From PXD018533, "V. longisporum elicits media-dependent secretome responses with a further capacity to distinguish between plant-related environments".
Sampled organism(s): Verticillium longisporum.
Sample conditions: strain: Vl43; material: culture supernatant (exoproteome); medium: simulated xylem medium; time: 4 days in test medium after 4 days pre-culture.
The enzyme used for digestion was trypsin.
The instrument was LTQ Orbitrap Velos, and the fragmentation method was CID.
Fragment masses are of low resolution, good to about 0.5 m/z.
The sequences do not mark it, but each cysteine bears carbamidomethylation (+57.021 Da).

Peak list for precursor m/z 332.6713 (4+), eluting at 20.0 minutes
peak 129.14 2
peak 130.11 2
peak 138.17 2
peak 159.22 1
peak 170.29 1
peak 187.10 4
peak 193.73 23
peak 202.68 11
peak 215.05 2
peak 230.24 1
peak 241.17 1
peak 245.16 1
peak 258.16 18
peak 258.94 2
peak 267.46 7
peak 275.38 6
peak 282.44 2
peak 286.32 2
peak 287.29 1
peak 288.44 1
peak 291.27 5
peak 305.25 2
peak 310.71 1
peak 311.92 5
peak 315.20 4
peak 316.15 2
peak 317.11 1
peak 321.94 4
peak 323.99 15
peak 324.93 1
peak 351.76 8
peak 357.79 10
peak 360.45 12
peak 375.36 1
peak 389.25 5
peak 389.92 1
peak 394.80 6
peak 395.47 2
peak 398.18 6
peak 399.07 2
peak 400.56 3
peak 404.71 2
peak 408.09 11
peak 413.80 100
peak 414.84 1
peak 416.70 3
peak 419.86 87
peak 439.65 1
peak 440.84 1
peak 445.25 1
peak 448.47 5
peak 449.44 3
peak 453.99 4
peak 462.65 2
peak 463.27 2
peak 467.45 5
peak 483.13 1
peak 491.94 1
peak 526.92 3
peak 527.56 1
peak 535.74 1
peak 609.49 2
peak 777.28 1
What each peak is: y10-H2O+++ at 413.80 | y10+++ at 419.86 | b2 at 258.16 | y6++ at 360.45 | y3++ at 202.68 | y7-H2O++ or y7-NH3++ at 408.09 | y9+++ at 357.79 | b7++ at 398.18 | y2 at 275.38 | y8++ at 467.45 | y7++ at 416.70 | y2++ at 138.17 | y1-H2O at 129.14
Peptide call: AWHTLADEEKK (prob. 99%)
Theoretical neutral mass: 1326.6568 Da | Mass error: -0.5 ppm | Backbone bonds with an ion: 8 of 10 | Measured neutral mass: 1326.656 Da | Stretches of unproven order: A6-D7